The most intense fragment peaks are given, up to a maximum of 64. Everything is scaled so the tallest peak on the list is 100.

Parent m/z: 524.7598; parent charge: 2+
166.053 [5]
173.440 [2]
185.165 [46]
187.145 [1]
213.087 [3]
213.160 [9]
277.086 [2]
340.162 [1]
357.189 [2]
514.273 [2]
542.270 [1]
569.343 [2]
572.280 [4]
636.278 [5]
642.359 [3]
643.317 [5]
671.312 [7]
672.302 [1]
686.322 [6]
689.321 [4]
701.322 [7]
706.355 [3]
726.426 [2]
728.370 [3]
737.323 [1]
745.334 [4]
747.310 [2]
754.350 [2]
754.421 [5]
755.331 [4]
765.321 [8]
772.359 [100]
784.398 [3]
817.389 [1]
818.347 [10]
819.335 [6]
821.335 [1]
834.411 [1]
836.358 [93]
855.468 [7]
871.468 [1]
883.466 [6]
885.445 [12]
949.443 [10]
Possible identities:
* VIAERANEM(+15.99) [99%]
Molecular formula: C42H73N13O16S
Explained intensity: 85%
Bonds covered: 7 of 8
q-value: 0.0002
Taxon: Homo sapiens
Residues the ladder does not order: A6-N7
Peak identities:
166.053 [5] <y1>
173.440 [2] <?>
185.165 [46] <a2>
187.145 [1] <?>
213.087 [3] <?>
213.160 [9] <b2>
277.086 [2] <y2-H2O>
340.162 [1] <?>
357.189 [2] <internal AER>
514.273 [2] <?>
542.270 [1] <?>
569.343 [2] <b5>
572.280 [4] <y5-CH4SO>
636.278 [5] <y5>
642.359 [3] <?>
643.317 [5] <?>
671.312 [7] <?>
672.302 [1] <?>
686.322 [6] <?>
689.321 [4] <?>
701.322 [7] <y6-CH4SO>
706.355 [3] <?>
726.426 [2] <a7>
728.370 [3] <?>
737.323 [1] <?>
745.334 [4] <?>
747.310 [2] <y6-H2O>
754.350 [2] <?>
754.421 [5] <b7>
755.331 [4] <?>
765.321 [8] <y6>
772.359 [100] <y7-CH4SO>
784.398 [3] <?>
817.389 [1] <?>
818.347 [10] <y7-H2O>
819.335 [6] <y7-NH3>
821.335 [1] <?>
834.411 [1] <?>
836.358 [93] <y7>
855.468 [7] <a8>
871.468 [1] <?>
883.466 [6] <b8>
885.445 [12] <y8-CH4SO>
949.443 [10] <y8>

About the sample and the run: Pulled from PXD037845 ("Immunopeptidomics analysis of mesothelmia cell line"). Sample source (organism): Homo sapiens. Keep in mind that nobody digested this sample with a protease before measuring it. What were the spectra measured on? Orbitrap Fusion.